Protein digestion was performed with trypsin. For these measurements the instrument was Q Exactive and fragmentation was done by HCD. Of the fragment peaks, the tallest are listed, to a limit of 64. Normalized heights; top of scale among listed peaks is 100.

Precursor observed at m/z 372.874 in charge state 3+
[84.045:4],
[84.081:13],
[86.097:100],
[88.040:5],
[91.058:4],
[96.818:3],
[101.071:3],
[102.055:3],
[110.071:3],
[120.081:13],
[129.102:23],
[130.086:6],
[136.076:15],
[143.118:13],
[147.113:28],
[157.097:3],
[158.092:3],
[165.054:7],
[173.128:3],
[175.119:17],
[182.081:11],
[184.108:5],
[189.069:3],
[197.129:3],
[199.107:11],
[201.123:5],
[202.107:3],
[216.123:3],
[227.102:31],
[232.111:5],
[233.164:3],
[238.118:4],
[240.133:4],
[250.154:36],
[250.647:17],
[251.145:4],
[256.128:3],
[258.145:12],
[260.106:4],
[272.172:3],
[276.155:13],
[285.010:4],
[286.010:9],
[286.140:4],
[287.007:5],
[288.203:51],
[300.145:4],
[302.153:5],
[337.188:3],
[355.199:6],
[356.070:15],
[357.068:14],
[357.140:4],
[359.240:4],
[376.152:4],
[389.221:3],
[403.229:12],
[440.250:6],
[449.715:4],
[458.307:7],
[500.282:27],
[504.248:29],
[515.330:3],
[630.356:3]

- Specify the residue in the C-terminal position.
  R, that is, arginine.

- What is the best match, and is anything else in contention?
  KIM(+15.99)DLPDLR (high)

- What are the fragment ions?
  - y1, 175.119
- y2, 288.203
- y3, 403.229
- y4, 500.282
- y4(2+), 250.647
- b3, 389.221
- b4, 504.248
- y1-NH3, 158.092
- b4-CH4SO, 440.250
- internal IM(+15.99)D, 376.152
- immonium K-NH3, 84.081
- immonium L/I, 86.097
- immonium D, 88.040

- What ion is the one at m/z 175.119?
  Ion y1 is the peak at m/z 175.119: the last residue (R), charge 1+.

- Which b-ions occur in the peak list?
  b3 and b4.

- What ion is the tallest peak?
  mz=86.097; ion=immonium L/I; description=the immonium ion of leucine or isoleucine